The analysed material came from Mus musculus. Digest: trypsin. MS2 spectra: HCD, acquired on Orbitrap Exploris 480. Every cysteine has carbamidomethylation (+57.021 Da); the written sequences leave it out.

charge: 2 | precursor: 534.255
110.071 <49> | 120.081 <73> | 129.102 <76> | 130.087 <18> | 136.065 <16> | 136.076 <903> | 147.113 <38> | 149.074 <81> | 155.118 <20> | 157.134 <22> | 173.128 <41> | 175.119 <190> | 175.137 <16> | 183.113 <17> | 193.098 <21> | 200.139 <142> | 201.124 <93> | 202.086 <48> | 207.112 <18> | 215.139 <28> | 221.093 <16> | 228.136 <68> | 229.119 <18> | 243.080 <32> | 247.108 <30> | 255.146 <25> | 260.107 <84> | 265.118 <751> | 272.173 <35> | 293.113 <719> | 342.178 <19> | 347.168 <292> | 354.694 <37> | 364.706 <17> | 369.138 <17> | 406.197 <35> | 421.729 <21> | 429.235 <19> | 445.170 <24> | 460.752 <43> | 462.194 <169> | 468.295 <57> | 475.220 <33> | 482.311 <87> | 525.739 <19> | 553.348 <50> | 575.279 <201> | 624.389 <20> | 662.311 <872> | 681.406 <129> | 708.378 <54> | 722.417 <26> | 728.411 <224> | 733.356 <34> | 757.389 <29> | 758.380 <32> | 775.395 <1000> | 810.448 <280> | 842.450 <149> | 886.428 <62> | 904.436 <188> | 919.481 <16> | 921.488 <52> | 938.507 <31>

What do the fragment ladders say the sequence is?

Precursor (2+) at m/z 534.255: neutral mass 1066.495 Da.

Beginning at water plus a proton (19.018), read the y ions from the C-terminus:
y1 175.119: +156.101 = R
y3 347.168: +172.049 = possibly D + G
y4 462.194: +115.026 = D
y5 575.279: +113.085 = L/I
y6 662.311: +87.032 = S
y7 775.395: +113.084 = L/I
y8 904.436: +129.041 = E
Taking the last y ion from MH+ leaves 163.07 = Y

b series | from N-terminus | start H+ (1.007):
b2 293.113: +292.106 = possibly E + Y
b3 406.197: +113.084 = L/I

From these steps alone: YELSLD<gap 172.049>R. L stands for leucine or isoleucine, which have the same mass.

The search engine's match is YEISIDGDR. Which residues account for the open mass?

- GD: calculated 172.048, observed 172.049
The peptide's calculated mass is 1066.493 Da.

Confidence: almost certain, 99%
Peak identities: 775.40 y7, 136.08 immonium Y, 662.31 y6, 265.12 a2, 293.11 b2, 347.17 y3, 575.28 y5, 175.12 y1, 904.44 y8, 462.19 y4, 201.12 IS internal, 886.43 y8-H2O, 173.13 IS-CO internal, 406.20 b3, 475.22 b4-H2O, 757.39 y7-H2O, 445.17 y4-NH3, 429.24 ISID internal, 525.74 prec-NH3^2, 229.12 ID internal, 183.11 IS-H2O internal